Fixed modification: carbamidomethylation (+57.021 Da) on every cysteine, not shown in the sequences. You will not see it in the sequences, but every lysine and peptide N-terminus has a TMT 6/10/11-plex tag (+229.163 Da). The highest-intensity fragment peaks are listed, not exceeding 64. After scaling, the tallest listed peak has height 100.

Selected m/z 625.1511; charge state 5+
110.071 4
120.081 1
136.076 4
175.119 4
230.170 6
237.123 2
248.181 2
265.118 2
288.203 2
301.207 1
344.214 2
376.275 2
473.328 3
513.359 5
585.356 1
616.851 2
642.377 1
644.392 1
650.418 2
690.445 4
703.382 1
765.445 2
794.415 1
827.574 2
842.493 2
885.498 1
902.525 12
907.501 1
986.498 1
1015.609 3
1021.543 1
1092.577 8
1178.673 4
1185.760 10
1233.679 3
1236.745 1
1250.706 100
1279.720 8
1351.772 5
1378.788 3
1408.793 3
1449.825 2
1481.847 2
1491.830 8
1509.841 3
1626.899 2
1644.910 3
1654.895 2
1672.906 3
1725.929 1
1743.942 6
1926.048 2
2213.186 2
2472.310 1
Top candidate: AIVHDNKDGTYAVTYIPDKTGR 99%
Mods: only the fixed ones; Elemental formula: C131[13C]12H228N33[15N]3O41; Calculated mass: 3120.7176 Da; Error: +0.5 ppm; Share of listed intensity explained: 40%; Bond coverage: 16 of 21; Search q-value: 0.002; Measured neutral mass: 3120.719 Da; Residues the ladder does not order: I2-V3, N6-K7, P17-D18, K19-G21
Peak identities:
| m/z | ion |
|---|---|
| 110.071 | imm. H |
| 136.076 | imm. Y |
| 175.119 | y1 |
| 230.170 | tag ion |
| 301.207 | b1 |
| 513.359 | b3 |
| 650.418 | b4 |
| 690.445 | y4 |
| 765.445 | b5 |
| 885.498 | y6-NH3 |
| 902.525 | y6 |
| 1015.609 | y7 |
| 1178.673 | y8 |
| 1236.745 | b7 |
| 1279.720 | y9 |
| 1351.772 | b8 |
| 1378.788 | y10 |
| 1408.793 | b9 |
| 1449.825 | y11 |
| 1481.847 | a10 |
| 1491.830 | b10-H2O |
| 1509.841 | b10 |
| 1644.910 | a11 |
| 1654.895 | b11-H2O |
| 1672.906 | b11 |
| 1725.929 | b12-H2O |
| 1743.942 | b12 |
| 1926.048 | b14-H2O |
| 2472.310 | y18 |

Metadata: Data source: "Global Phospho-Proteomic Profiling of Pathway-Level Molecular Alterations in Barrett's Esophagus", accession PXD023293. The sample originates from Homo sapiens. Sample conditions: material: esophageal biopsy; multiplexed: Barrett's esophagus, paired adjacent normal and non-Barrett's control biopsies. The protein sample was treated with trypsin for digestion. Mass spectrometer: Q Exactive HF-X. Charge deconvolution was applied to those fragments whose charge was readable.